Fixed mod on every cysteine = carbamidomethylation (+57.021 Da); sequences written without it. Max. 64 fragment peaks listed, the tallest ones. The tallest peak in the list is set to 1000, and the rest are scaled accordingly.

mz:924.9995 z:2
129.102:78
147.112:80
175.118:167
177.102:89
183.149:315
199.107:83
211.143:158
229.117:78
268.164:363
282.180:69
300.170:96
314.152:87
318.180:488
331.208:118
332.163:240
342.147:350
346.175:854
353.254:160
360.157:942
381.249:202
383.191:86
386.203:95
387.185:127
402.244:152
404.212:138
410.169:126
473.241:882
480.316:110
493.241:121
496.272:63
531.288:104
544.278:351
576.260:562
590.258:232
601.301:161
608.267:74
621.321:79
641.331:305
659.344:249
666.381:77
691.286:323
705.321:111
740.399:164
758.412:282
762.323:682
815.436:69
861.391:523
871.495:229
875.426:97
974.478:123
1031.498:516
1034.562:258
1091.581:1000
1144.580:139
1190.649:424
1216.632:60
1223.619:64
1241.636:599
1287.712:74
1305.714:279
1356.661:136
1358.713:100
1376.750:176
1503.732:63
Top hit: [Formyl]-ISM[Oxidation]LAVVGYLVQEAGVR
Estimated confidence: 70%
Alternatives: IS[Formyl]M[Oxidation]LAVVGYLVQEAGVR, 10%
The doubt is over which residue is modified.
Peak identities for the leading candidate:
129.102:78 <?>
147.112:80 <?>
175.118:167 <y1+>
177.102:89 <?>
183.149:315 <?>
199.107:83 <?>
211.143:158 <?>
229.117:78 <b2+>
268.164:363 <?>
282.180:69 <?>
300.170:96 <?>
314.152:87 <?>
318.180:488 <?>
331.208:118 <y3+>
332.163:240 <internal-M[Oxidation]LA>
342.147:350 <?>
346.175:854 <?>
353.254:160 <?>
360.157:942 <?>
381.249:202 <?>
383.191:86 <?>
386.203:95 <?>
387.185:127 <?>
402.244:152 <y4+>
404.212:138 <?>
410.169:126 <?>
473.241:882 <?>
480.316:110 <?>
493.241:121 <?>
496.272:63 <b5-CH4SO+>
531.288:104 <y5+>
544.278:351 <?>
576.260:562 <?>
590.258:232 <?>
601.301:161 <?>
608.267:74 <?>
621.321:79 <?>
641.331:305 <b6-H2O+>
659.344:249 <b6+>
666.381:77 <?>
691.286:323 <?>
705.321:111 <?>
740.399:164 <b7-H2O+>
758.412:282 <b7+>
762.323:682 <?>
815.436:69 <b8+>
861.391:523 <?>
871.495:229 <y8+>
875.426:97 <?>
974.478:123 <?>
1031.498:516 <?>
1034.562:258 <y9+>
1091.581:1000 <b10+>
1144.580:139 <?>
1190.649:424 <b11+>
1216.632:60 <?>
1223.619:64 <?>
1241.636:599 <?>
1287.712:74 <?>
1305.714:279 <?>
1356.661:136 <?>
1358.713:100 <?>
1376.750:176 <?>
1503.732:63 <?>

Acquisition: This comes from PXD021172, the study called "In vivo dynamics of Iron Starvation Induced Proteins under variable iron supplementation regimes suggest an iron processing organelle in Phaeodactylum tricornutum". Species: Phaeodactylum tricornutum. Conditions of this sample: material: cells. Cleavage enzyme: trypsin. Mass spectrometer: Q Exactive Plus.